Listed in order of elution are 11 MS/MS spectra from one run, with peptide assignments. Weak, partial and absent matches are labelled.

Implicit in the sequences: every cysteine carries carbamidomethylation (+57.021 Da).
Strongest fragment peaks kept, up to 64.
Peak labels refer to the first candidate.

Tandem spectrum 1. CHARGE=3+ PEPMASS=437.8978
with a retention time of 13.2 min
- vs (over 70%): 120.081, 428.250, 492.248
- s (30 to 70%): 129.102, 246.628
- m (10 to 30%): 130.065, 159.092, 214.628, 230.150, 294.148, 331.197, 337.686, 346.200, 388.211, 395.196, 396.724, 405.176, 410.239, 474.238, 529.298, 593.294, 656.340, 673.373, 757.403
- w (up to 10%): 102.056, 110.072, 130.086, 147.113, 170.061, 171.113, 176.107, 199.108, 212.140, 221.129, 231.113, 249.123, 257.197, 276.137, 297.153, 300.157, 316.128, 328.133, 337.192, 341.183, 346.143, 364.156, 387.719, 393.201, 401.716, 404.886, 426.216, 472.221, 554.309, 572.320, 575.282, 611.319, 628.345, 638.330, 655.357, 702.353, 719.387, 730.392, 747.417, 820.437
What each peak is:
102.056 → E immonium
120.081 → F immonium
129.102 → b2(2+)
130.086 → y1-17
147.113 → y1
159.092 → W immonium
171.113 → int. TP-28
199.108 → int. TP
214.628 → y4-64(2+)
221.129 → int. FT-28
230.150 → y2-64
231.113 → int. FT-18
246.628 → y4(2+)
249.123 → int. FT
257.197 → b2
276.137 → y2-18
294.148 → y2
297.153 → y5(2+)
300.157 → int. TPT
316.128 → int. WE
328.133 → int. PTM[Oxidation]-18
331.197 → y3-64
346.143 → int. PTM[Oxidation]
395.196 → y3
401.716 → b6-18(2+)
428.250 → y4-64
474.238 → y4-18
492.248 → y4
529.298 → y5-64
554.309 → b4-18
572.320 → b4
575.282 → y5-18
593.294 → y5
656.340 → precursor(2+)
719.387 → b5
820.437 → b6
Candidate: KKWEFTPTM[Oxidation]K (near certain, 99%)
Modified residues: oxidation on M9 | Share of listed intensity explained: 73% | Residues the ladder does not order: W3-E4

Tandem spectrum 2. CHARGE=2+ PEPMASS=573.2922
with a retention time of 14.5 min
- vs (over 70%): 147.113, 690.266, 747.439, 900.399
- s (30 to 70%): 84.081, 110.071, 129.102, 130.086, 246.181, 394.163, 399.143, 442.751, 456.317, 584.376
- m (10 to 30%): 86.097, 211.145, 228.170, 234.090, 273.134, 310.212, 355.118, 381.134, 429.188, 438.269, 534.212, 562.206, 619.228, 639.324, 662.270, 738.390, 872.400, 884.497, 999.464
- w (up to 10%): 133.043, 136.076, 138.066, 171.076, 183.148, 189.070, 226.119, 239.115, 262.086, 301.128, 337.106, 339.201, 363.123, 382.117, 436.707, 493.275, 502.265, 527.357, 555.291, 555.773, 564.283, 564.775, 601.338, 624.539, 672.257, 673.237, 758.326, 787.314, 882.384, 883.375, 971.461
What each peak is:
84.081 → K-17 immonium
86.097 → L/I immonium
110.071 → H immonium
129.102 → y1-18
130.086 → y1-17
133.043 → a1
136.076 → Y immonium
147.113 → y1
183.148 → int. PL-28
211.145 → int. PL
226.119 → int. GAP
228.170 → y2-18
234.090 → a2
239.115 → int. TH
246.181 → y2
262.086 → b2
273.134 → int. HY-28
301.128 → int. HY
310.212 → int. PLV
339.201 → int. GAPL
381.134 → b3-18
394.163 → b7(2+)
399.143 → b3
429.188 → int. HYGA
442.751 → y8(2+)
456.317 → y4
493.275 → y9(2+)
527.357 → y5
534.212 → a4
562.206 → b4
564.283 → precursor-18(2+)
564.775 → precursor-17(2+)
584.376 → y6
619.228 → b5
662.270 → a6
672.257 → b6-18
690.266 → b6
747.439 → y7
787.314 → b7
882.384 → b8-18
884.497 → y8
900.399 → b8
999.464 → b9
Candidate: CTHYGAPLVK (near certain, 99%)
Modified residues: only the fixed ones | Share of listed intensity explained: 88% | Residues the ladder does not order: none

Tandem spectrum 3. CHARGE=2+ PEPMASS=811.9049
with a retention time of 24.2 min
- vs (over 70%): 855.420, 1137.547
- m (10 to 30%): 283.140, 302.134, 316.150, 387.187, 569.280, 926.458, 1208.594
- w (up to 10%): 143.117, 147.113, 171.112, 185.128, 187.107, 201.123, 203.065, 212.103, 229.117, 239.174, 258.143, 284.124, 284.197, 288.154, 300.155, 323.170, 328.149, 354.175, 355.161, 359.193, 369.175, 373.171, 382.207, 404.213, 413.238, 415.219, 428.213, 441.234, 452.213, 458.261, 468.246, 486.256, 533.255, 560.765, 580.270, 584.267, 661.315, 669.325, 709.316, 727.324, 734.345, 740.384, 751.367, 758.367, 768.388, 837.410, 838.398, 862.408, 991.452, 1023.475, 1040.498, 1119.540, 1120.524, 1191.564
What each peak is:
147.113 → y1
185.128 → int. IA
187.107 → b2
201.123 → int. DI-28
203.065 → int. SD
212.103 → int. PN
229.117 → int. DI
258.143 → y2-18
283.140 → int. APN
284.124 → b3-18
300.155 → int. DIA
302.134 → b3
316.150 → int. SDI
323.170 → int. PPQ
354.175 → int. APNA
355.161 → int. PQE
387.187 → y3-17
404.213 → y3
415.219 → b4
428.213 → y7(2+)
452.213 → int. PPQE
458.261 → a5
468.246 → b5-18
486.256 → b5
533.255 → y4
560.765 → y10-17(2+)
569.280 → y10(2+)
580.270 → int. PPQEQ
661.315 → y5
709.316 → int. PPQEQE
751.367 → b8-17
758.367 → y6
768.388 → b8
837.410 → y7-18
838.398 → y7-17
855.420 → y7
926.458 → y8
1023.475 → y9-17
1040.498 → y9
1119.540 → y10-18
1120.524 → y10-17
1137.547 → y10
1191.564 → y11-17
1208.594 → y11
Candidate: VSDIAPNAPPQEQEK (near certain, 99%)
Modified residues: none | Share of listed intensity explained: 90% | Residues the ladder does not order: V1-S2, Q13-E14

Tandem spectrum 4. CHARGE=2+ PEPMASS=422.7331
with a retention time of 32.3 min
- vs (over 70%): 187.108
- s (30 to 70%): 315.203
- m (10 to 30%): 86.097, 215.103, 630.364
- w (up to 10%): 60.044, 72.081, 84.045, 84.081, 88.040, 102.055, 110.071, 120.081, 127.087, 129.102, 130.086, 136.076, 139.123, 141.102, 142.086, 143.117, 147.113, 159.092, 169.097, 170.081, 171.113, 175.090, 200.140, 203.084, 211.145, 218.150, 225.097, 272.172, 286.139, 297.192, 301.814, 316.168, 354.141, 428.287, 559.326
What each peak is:
72.081 → V immonium
84.081 → K-17 immonium
86.097 → L/I immonium
88.040 → a1
129.102 → y1-18
130.086 → y1-17
141.102 → int. PA-28
143.117 → int. VA-28
147.113 → y1
169.097 → int. PA
171.113 → int. VA
175.090 → int. AM-28
187.108 → a2
200.140 → y2-18
203.084 → int. AM
211.145 → int. LP
215.103 → b2
218.150 → y2
286.139 → b3
297.192 → y3-18
315.203 → y3
316.168 → int. AML
428.287 → y4
559.326 → y5
630.364 → y6
Candidate: DVAMLPAK (near certain, 99%)
Modified residues: none | Share of listed intensity explained: 87% | Residues the ladder does not order: D1-V2

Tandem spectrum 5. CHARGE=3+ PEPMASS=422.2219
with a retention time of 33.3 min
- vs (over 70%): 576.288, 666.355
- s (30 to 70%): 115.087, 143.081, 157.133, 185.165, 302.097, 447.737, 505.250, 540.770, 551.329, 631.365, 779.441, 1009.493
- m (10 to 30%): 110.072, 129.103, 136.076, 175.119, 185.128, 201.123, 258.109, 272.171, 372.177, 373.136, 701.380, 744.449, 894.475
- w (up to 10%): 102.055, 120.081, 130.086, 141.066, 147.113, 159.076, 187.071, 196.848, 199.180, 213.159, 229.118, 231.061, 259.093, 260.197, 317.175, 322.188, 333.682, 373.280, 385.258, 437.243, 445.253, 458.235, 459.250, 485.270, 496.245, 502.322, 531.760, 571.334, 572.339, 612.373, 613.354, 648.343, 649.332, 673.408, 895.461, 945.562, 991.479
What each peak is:
115.087 → int. AA-28
120.081 → F immonium
143.081 → int. AA
157.133 → a2
159.076 → int. AD-28
175.119 → y1
185.128 → b2
187.071 → int. AD
201.123 → int. DI-28
229.118 → int. DI
231.061 → int. DD
258.109 → int. AAD
302.097 → int. ADD
322.188 → y2
333.682 → y5(2+)
373.136 → int. AADD
447.737 → y7(2+)
496.245 → y8-18(2+)
505.250 → y8(2+)
531.760 → y9-18(2+)
540.770 → y9(2+)
551.329 → y4
576.288 → y10(2+)
648.343 → y5-18
649.332 → y5-17
666.355 → y5
779.441 → y6
894.475 → y7
991.479 → y8-18
1009.493 → y8
Candidate: IAADDIDKTFR (near certain, 99%)
Modified residues: none | Share of listed intensity explained: 72% | Residues the ladder does not order: K8-T9
Looks chimeric with: VIEEIIK, charge 2, m/z 422.26; its peaks: y1 147.113, b2 213.159, y2 260.197, y3 373.280, y4 502.322, y5 631.365, y6 744.449

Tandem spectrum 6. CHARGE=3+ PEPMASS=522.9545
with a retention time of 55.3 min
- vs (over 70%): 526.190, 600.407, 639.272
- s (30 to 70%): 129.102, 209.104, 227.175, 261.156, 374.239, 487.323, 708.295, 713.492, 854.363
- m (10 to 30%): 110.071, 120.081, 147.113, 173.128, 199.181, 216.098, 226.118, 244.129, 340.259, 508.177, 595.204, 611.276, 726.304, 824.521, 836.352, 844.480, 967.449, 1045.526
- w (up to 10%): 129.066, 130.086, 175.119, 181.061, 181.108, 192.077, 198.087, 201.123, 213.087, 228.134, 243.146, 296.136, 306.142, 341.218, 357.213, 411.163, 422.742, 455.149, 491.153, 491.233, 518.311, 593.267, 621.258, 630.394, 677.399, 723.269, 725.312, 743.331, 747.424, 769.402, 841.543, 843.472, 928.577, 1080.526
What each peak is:
110.071 → H immonium
129.102 → y1-18
130.086 → y1-17
147.113 → y1
173.128 → int. IS-28
181.108 → a2
198.087 → int. SQ-18
199.181 → int. IL-28
201.123 → int. IS
209.104 → b2
216.098 → int. SQ
227.175 → int. IL
228.134 → int. LN
243.146 → y2-18
244.129 → y2-17
261.156 → y2
296.136 → b3
340.259 → int. ILI
341.218 → int. ILN
357.213 → y3-17
374.239 → y3
411.163 → b4
455.149 → int. HSDD
487.323 → y4
508.177 → b5-18
526.190 → b5
600.407 → y5
611.276 → a6
621.258 → b6-18
639.272 → b6
708.295 → b7-18
713.492 → y6
726.304 → b7
824.521 → y7-17
836.352 → b8-18
841.543 → y7
854.363 → b8
928.577 → y8
967.449 → b9
1080.526 → b10
Candidate: AHSDDISQILILNK (near certain, 99%)
Modified residues: none | Share of listed intensity explained: 85% | Residues the ladder does not order: A1-H2

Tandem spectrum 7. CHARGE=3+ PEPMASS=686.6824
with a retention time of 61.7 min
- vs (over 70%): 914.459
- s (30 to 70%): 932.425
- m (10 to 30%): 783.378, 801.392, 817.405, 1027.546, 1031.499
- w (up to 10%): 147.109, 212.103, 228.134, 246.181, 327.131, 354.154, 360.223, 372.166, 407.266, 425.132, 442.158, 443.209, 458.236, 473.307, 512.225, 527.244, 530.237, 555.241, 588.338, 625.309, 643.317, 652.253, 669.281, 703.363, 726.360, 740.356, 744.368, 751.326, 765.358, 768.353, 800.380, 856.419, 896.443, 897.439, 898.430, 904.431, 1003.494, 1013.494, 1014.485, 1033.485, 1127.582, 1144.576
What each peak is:
212.103 → int. PN
228.134 → int. IN
246.181 → y2
327.131 → int. PND
354.154 → b3-18
360.223 → y3
372.166 → b3
442.158 → int. PNDD
443.209 → b4
473.307 → y4
512.225 → b5-18
530.237 → b5
555.241 → int. PNDDI
588.338 → y5
625.309 → b6-18
643.317 → b6
669.281 → int. PNDDIN
703.363 → y6
726.360 → b7-18
744.368 → b7
783.378 → b8-18
800.380 → y7-17
801.392 → b8
817.405 → y7
896.443 → y8-18
897.439 → y8-17
898.430 → b17-17(2+)
904.431 → a9
914.459 → y8
932.425 → b9
1013.494 → b10-18
1027.546 → y9
1031.499 → b10
1144.576 → b11
Candidate: SFHASLTGMVLPNDDINVK (near certain, 99%)
Modified residues: none | Share of listed intensity explained: 88% | Residues the ladder does not order: S1-H3, V18-K19

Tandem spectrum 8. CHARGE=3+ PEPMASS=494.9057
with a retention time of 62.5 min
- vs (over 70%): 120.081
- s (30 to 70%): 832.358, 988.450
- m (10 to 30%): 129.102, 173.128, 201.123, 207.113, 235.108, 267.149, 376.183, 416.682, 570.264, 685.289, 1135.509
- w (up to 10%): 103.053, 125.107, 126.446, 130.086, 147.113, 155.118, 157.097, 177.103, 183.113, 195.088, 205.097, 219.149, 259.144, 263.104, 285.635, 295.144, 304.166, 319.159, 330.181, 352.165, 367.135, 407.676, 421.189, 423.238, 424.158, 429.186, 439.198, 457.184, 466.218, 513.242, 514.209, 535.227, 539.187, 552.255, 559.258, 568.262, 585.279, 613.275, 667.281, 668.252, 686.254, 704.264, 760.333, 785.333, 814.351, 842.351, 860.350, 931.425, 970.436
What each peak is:
120.081 → F immonium
129.102 → y1-18
130.086 → y1-17
147.113 → y1
157.097 → int. GV
173.128 → a2
177.103 → int. FG-28
183.113 → b2-18
195.088 → int. GH
201.123 → b2
205.097 → int. FG
207.113 → int. SF-28
235.108 → int. SF
263.104 → int. FD
267.149 → int. FF-28
285.635 → y6(2+)
295.144 → int. FF
304.166 → int. FGV
319.159 → y3
330.181 → b3-18
352.165 → int. FFG
367.135 → int. DGHG
376.183 → y4
407.676 → y8-18(2+)
416.682 → y8(2+)
439.198 → int. SFFG
457.184 → int. FDGH
466.218 → y9(2+)
513.242 → y5
552.255 → y6-18
559.258 → y11-18(2+)
568.262 → y11(2+)
570.264 → y6
667.281 → y7-18
685.289 → y7
814.351 → y8-18
832.358 → y8
931.425 → y9
970.436 → y10-18
988.450 → y10
1135.509 → y11
Candidate: LSFFGVFDGHGGDK (near certain, 99%)
Modified residues: none | Share of listed intensity explained: 91% | Residues the ladder does not order: L1-S2, G12-D13

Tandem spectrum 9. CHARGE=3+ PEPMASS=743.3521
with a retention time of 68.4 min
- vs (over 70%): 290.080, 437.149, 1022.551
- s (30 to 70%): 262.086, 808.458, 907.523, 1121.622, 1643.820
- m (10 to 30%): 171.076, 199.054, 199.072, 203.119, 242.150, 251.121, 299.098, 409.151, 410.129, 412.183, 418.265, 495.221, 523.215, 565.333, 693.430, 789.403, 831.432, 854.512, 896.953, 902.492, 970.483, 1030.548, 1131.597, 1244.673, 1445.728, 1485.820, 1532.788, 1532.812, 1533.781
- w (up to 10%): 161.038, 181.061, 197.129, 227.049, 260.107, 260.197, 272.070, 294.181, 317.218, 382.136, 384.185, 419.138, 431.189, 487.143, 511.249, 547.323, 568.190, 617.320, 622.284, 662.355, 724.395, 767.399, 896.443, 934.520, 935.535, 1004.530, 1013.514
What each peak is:
854.512 → y7
Candidate: TFM[Oxidation]EYLGNGETDPEIVQLR (toss-up, 60%); or TTEKLENEDQDAQHLDVSR (long shot, 5%)
Different peptides fit this precursor.
Looks chimeric with: GAILTQLTAHWFK, charge 2, m/z 743.42; its peaks: b3 242.150, y2 294.181, y4 617.320, y6 789.403, y7 902.492, y8 1030.548, y9 1131.597, y10 1244.673

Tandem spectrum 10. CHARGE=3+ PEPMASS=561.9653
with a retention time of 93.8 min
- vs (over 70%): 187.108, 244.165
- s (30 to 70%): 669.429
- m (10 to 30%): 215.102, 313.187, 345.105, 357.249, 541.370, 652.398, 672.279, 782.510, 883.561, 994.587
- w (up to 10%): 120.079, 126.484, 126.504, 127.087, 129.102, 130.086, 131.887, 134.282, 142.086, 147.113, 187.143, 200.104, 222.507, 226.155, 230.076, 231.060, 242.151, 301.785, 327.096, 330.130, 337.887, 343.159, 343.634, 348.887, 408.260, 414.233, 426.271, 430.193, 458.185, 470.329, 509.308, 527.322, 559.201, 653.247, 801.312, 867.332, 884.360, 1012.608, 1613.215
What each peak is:
129.102 → y1-18
130.086 → y1-17
147.113 → y1
187.108 → a2
200.104 → int. QA
215.102 → b2
226.155 → y2-18
230.076 → int. DN
231.060 → int. DD
242.151 → int. IQ
244.165 → y2
313.187 → int. IQA
330.130 → b3
343.159 → int. DNL
345.105 → int. DDN
357.249 → y3
414.233 → int. TIQA
426.271 → int. IQAL
458.185 → int. DDNL
470.329 → y4
541.370 → y5
559.201 → b5
652.398 → y6-17
669.429 → y6
672.279 → b6
782.510 → y7
883.561 → y8
884.360 → b8-18
994.587 → y9-18
1012.608 → y9
Candidate: DVDDNLETIQALLPK (near certain, 99%)
Modified residues: none | Share of listed intensity explained: 84% | Residues the ladder does not order: D1-V2, D4-N5

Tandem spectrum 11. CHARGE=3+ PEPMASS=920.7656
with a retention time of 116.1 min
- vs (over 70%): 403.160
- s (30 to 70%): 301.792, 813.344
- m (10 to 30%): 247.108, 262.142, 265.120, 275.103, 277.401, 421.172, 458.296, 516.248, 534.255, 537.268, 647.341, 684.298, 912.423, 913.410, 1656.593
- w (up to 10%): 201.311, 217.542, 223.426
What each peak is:
262.142 → y2
265.120 → a2
275.103 → b2-18
403.160 → b3-18
421.172 → b3
516.248 → b4-18
534.255 → b4
537.268 → y4
647.341 → b5
684.298 → y5
813.344 → y6
912.423 → y7
Candidate: EYQLLVDLLEAAM[Oxidation]NNDVEM[Oxidation]FQDK (very likely, 90%)
Modified residues: oxidation on M13 and oxidation on M19 | Share of listed intensity explained: 70% | Residues the ladder does not order: E1-Q3, V6-D16, F20-Q21, D22-K23

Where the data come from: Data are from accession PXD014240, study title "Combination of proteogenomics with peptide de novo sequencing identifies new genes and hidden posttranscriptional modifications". The sample originates from Sordaria macrospora. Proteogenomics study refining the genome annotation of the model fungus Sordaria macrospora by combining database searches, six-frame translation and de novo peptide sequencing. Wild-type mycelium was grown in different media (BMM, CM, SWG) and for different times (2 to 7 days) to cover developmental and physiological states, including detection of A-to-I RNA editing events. Experimental condition: strain: R19027 (wild type); genotype: wild type; genome: PRJNA391581; material: mycelium; time: 7 days; medium: BMM liquid medium; method: trypsin digestion, pH 8. Peptides were generated by digestion with trypsin.